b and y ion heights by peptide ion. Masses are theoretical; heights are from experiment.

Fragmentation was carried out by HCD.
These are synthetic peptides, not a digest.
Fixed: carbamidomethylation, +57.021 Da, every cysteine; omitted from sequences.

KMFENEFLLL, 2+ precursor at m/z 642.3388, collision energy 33
132.102 31 y1
245.186 55 y2
390.173 9 b6^2
536.254 9 b4
650.297 6 b5
779.339 77 b6
926.408 88 b7
1039.492 100 b8
1152.576 10 b9

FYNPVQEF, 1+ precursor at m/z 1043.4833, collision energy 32
166.086 64 y1
295.129 8 y2
311.139 68 b2
423.187 40 y3
425.182 100 b3
522.235 43 b4
619.309 73 y5
621.303 13 b5
733.352 6 y6
749.362 6 b6
878.404 5 b7

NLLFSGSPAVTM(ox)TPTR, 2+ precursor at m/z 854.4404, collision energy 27
175.119 2 y1
228.134 61 b2
341.218 99 b3
373.219 10 y3
474.267 5 y4
488.287 12 b4
495.258 14 y9^2
538.774 2 y10^2
567.285 1 y11^2
575.319 6 b5
610.801 2 y12^2
621.302 4 y5
632.340 4 b6
684.335 9 y13^2
719.372 11 b7
722.350 28 y6
740.877 5 y14^2
797.419 1 y15^2
816.425 1 b8
821.419 8 y7
887.462 1 b9
892.456 4 y8
986.531 3 b10
989.508 100 y9
1076.541 17 y10
1087.578 1 b11
1133.562 39 y11
1220.594 61 y12
1335.661 1 b13
1367.662 56 y13
1480.746 9 y14

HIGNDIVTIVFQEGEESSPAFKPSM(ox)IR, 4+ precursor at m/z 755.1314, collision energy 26
175.119 3 y1
251.150 4 b2
269.124 1 b5^2
325.666 7 b6^2
374.213 1 y6^2
375.201 14 b7^2
425.725 25 b8^2
482.267 24 b9^2
483.266 2 y8^2
531.792 47 y9^2
531.801 47 b10^2
537.242 10 b5
575.308 8 y10^2
603.621 4 y16^3
605.335 7 b11^2
618.824 18 y11^2
619.323 27 y5
650.326 22 b6
652.644 13 y17^3
669.364 2 b12^2
683.345 16 y12^2
685.667 3 y18^3
723.361 5 y19^3
733.886 10 b13^2
747.418 6 y6
747.867 15 y13^2
749.394 33 b7
776.377 100 y14^2
840.898 64 y15^2
850.442 23 b8
894.487 3 y7
904.928 39 y16^2
963.526 32 b9
965.524 5 y8
978.462 64 y17^2
978.471 64 b18^2
1027.996 27 y18^2
1062.576 38 y9
1062.594 38 b10
1084.538 7 y19^2
1135.062 9 y20^2
1136.050 6 b21^2
1149.609 2 y10
1209.663 8 b11

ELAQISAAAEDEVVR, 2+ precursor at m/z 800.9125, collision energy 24
175.119 9 y1
243.134 19 b2
274.187 7 y2
314.171 11 b3
373.256 5 y3
442.230 50 b4
480.243 1 y9^2
502.298 5 y4
523.759 1 y10^2
555.314 39 b5
580.301 3 y11^2
617.325 10 y5
642.346 8 b6
644.331 12 y12^2
679.849 11 y13^2
713.383 7 b7
736.391 1 y14^2
746.368 18 y6
784.420 8 b8
817.405 37 y7
855.457 4 b9
888.442 41 y8
959.479 28 y9
984.500 1 b10
1046.511 100 y10
1099.527 1 b11
1159.595 34 y11
1228.569 1 b12
1287.654 7 y12
1327.638 1 b13
1358.691 5 y13
1426.706 1 b14

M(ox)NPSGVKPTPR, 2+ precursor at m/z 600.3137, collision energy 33
175.119 2 y1
262.086 33 b2
272.172 3 y2
359.138 4 b3
373.219 2 y3
377.732 3 y7^2
421.248 5 y8^2
446.170 2 b4
469.775 100 y9^2
470.272 82 y4
503.192 2 b5
526.796 8 y10^2
598.367 20 y5
602.260 6 b6
697.436 4 y6
730.355 1 b7
754.457 17 y7
841.489 15 y8
928.456 1 b9
938.542 75 y9
1052.585 4 y10

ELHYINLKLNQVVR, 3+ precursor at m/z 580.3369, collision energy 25
175.119 11 y1
243.134 6 b2
251.161 1 y4^2
274.187 5 y2
308.182 1 y5^2
364.724 6 y6^2
373.256 8 y3
380.193 36 b3
385.695 1 b6^2
428.772 11 y7^2
442.237 1 b7^2
485.314 6 y8^2
501.314 11 y4
506.285 3 b8^2
542.335 24 y9^2
543.256 10 b4
562.827 12 b9^2
598.877 53 y10^2
615.357 41 y5
619.848 2 b10^2
656.340 5 b5
680.409 100 y11^2
683.878 2 b11^2
728.441 47 y6
733.412 1 b12^2
748.938 45 y12^2
770.383 8 b6
782.946 1 b13^2
805.480 1 y13^2
856.536 6 y7
883.467 12 b7
969.620 1 y8
1011.562 2 b8
1083.663 1 y9
1196.747 1 y10

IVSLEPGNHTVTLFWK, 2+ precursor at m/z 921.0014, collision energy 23
147.113 4 y1
213.160 9 b2
300.192 11 b3
333.192 19 y2
413.276 9 b4
480.261 12 y3
542.318 55 b5
593.345 4 y4
650.346 45 y11^2
694.392 10 y5
714.867 9 y12^2
771.409 9 y13^2
814.925 47 y14^2
847.949 3 b15^2
864.459 9 y15^2
894.508 5 y7
1031.567 3 y8
1147.611 3 b11
1299.684 100 y11
1361.742 3 b13
1428.727 10 y12
1508.811 5 b14

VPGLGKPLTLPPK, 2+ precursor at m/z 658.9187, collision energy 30
147.113 17 y1
197.128 12 b2
244.166 23 y2
254.150 9 b3
341.218 95 y3
367.234 8 b4
454.302 5 y4
532.347 2 y10^2
537.340 3 b11^2
552.350 7 b6
560.858 8 y11^2
609.384 100 y12^2
762.487 2 b8
765.487 22 y7
863.535 2 b9
950.603 19 y9
976.619 24 b10
1120.709 14 y11
1217.762 3 y12

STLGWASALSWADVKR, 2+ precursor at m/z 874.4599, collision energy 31
175.119 22 y1
189.087 8 b2
359.193 6 b4
402.282 19 y3
588.346 8 y5
616.309 20 b6
774.426 28 y6
780.420 7 y14^2
861.458 60 y7
974.542 55 y8
1045.579 43 y9
1132.611 100 y10
1203.648 100 y11
1389.727 9 y12
1446.749 21 y13

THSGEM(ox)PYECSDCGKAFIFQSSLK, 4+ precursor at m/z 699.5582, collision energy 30
147.113 15 y1
239.114 8 b2
330.126 49 b6^2
378.653 4 b7^2
434.261 6 y4
460.184 5 b8^2
512.210 37 b5
562.320 5 y5
659.245 100 b6
709.388 20 y6
712.996 14 y18^3
750.879 6 y13^2
794.395 25 y14^2
822.472 15 y7
874.411 55 y15^2
938.932 84 y16^2
969.540 7 y8
1020.464 7 y17^2
1040.578 14 y9
1068.990 28 y18^2

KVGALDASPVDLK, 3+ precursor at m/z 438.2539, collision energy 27
147.113 7 y1
228.171 2 b2
235.160 1 b5^2
260.197 29 y2
285.192 1 b3
286.176 41 y5^2
292.674 5 b6^2
328.192 3 b7^2
329.692 9 y6^2
356.229 11 b4
371.708 4 b8^2
375.224 11 y3
420.235 2 b9^2
469.313 13 b5
474.292 11 y4
479.266 1 y9^2
527.282 1 b11^2
571.345 100 y5
583.824 1 b12^2
584.340 50 b6
655.377 44 b7
658.377 21 y6
729.414 7 y7
742.409 9 b8
844.441 3 y8
1053.557 1 b11

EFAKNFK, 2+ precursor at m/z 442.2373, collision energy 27
147.113 100 y1
277.118 8 b2
294.181 20 y2
304.182 12 y5^2
377.716 54 y6^2
408.224 34 y3
536.319 24 y4
607.356 67 y5
737.362 8 b6